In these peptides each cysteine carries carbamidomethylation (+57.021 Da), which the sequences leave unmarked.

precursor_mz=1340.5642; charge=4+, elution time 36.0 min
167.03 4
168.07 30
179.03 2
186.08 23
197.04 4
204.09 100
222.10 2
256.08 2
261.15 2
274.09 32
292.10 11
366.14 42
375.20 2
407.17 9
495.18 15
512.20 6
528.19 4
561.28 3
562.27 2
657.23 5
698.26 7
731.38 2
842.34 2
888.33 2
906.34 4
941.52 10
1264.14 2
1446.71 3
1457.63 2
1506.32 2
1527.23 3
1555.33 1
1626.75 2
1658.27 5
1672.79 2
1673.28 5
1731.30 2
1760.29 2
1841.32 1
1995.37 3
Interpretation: unassigned

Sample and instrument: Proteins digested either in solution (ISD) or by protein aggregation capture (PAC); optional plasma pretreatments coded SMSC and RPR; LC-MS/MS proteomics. Digestion protease: trypsin. Precursors were fragmented using HCD.